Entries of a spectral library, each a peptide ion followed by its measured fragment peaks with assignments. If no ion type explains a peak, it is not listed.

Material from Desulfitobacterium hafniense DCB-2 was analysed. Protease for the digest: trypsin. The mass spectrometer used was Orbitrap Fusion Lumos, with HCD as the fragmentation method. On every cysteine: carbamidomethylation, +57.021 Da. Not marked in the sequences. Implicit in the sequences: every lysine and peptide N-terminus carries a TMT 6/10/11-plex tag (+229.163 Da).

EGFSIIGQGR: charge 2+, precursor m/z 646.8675
"112.088","7" <imm R-NH3>
"120.082","14" <imm F>
"158.094","20" <y1-NH3>
"175.121","32" <y1>
"186.089","8" <internal-GQ>
"215.116","13" <y2-NH3>
"230.172","100" <intact tag>
"232.143","9" <y2>
"292.132","7" <internal-GFS>
"331.221","23" <a1>
"359.216","22" <b1>
"400.198","9" <y4-NH3>
"416.238","14" <b2>
"417.224","14" <y4>
"513.283","6" <y5-NH3>
"530.309","10" <y5>
"535.313","18" <a3>
"563.308","25" <b3>
"622.346","13" <a4>
"632.330","16" <b4-H2O>
"637.861","6" <precursor-H2O++>
"643.394","7" <y6>
"650.340","74" <b4>
"730.426","13" <y7>
"735.430","30" <a5>
"745.414","11" <b5-H2O>
"763.425","52" <b5>
"876.510","16" <b6>
"877.499","7" <y8>
"933.531","13" <b7>
"934.517","50" <y9>
"1061.591","5" <b8>
Confidence in the match: 99%

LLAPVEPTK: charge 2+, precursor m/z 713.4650
"169.099","2" <internal-AP>
"169.135","7" <internal-PV-CO>
"197.130","6" <internal-PV>
"230.172","82" <intact tag>
"268.168","1" <internal-APV>
"315.263","34" <a1>
"326.174","9" <internal-PVE>
"343.258","72" <b1>
"376.280","24" <y1>
"397.212","2" <internal-APVE>
"428.348","13" <a2>
"456.343","80" <b2>
"459.318","1" <y2-H2O>
"477.329","7" <y2>
"499.386","10" <a3>
"527.381","62" <b3>
"556.372","3" <y3-H2O>
"574.383","100" <y3>
"624.435","5" <b4>
"685.416","14" <y4-H2O>
"695.509","5" <a5>
"703.427","23" <y4>
"723.505","10" <b5>
"802.496","6" <y5>
"824.553","5" <a6>
"852.548","15" <b6>
"881.539","4" <y6-H2O>
"899.549","60" <y6>
"952.577","1" <y7-H2O>
"970.587","18" <y7>
"1083.673","8" <y8>
Confidence in the match: 99%

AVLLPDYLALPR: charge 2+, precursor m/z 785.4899
"136.077","22" <imm Y>
"158.094","4" <y1-NH3>
"175.120","13" <y1>
"213.089","15" <internal-PD>
"230.172","50" <intact tag>
"255.147","38" <y2-NH3>
"272.174","30" <y2>
"273.215","27" <a1>
"277.157","7" <internal-YL>
"301.210","57" <b1>
"326.174","3" <internal-LPD>
"348.195","10" <internal-YLA>
"368.232","5" <y3-NH3>
"372.284","20" <a2>
"376.154","22" <internal-PDY>
"385.259","7" <y3>
"400.280","67" <b2>
"456.297","7" <y4>
"485.370","11" <a3>
"489.239","13" <internal-LPDY>
"513.365","79" <b3>
"560.276","18" <internal-PDYLA>
"569.382","4" <y5>
"598.454","6" <a4>
"626.450","72" <b4>
"673.361","10" <internal-PDYLAL>
"732.446","100" <y6>
"830.447","3" <y7-NH3>
"838.531","54" <b6>
"847.473","7" <y7>
"944.527","65" <y8>
"973.600","4" <a7>
"1001.595","33" <b7>
"1057.612","30" <y9>
"1114.681","10" <b8>
"1170.697","38" <y10>
"1185.718","11" <b9>
"1269.766","28" <y11>
Confidence in the match: 99%